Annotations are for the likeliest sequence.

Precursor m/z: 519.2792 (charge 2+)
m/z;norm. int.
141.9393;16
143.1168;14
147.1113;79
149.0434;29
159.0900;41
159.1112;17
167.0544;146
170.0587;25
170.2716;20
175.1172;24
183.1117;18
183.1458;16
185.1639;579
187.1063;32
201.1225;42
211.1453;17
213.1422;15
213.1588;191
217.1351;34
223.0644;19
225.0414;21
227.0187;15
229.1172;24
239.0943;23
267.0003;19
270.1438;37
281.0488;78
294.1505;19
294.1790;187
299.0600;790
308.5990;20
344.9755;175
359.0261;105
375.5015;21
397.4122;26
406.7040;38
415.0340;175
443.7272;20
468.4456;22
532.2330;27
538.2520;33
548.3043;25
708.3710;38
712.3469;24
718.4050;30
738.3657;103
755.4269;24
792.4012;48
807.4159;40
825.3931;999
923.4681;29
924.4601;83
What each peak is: {"147.11": "y1+ +K", "294.18": "y2+ +F", "538.25": "y4+ +ED", "738.37": "y6+ +SI", "825.39": "y7+ +S", "924.46": "y8+ +V", "213.16": "b2+ +LV", "185.16": "a2+", "159.11": "VS-CO internal", "183.11": "SI-H2O internal", "187.11": "VS internal", "201.12": "SI internal"}
Possible sequences:
  LVSSIEDFK | 0.99
Modifications: none | Chemical formula: C47H76N10O16 | Explained intensity: 50% | Protein match: Nck-associated protein 1 (NCKAP1, Q9Y2A7) | Position in protein: 935-943 | Species: Homo sapiens

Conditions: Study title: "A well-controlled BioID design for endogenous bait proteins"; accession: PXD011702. The origin of the sample is Homo sapiens. The study develops a BioID proximity-labelling design for endogenous p53 in which a T2A-BirA* module is knocked into the TP53 locus and a base editor converts T2A cleavage into a p53-BirA* fusion, giving isogenic control and bait populations. Endogenous-design samples are compared with forced overexpression of p53-BirA* and parental controls by label-free quantification after doxorubicin treatment, in biological triplicate. Enzyme used for proteolysis: trypsin. Instrument used: Q Exactive. Processing: isotope clusters collapsed and converted to charge 1; other peaks left as measured.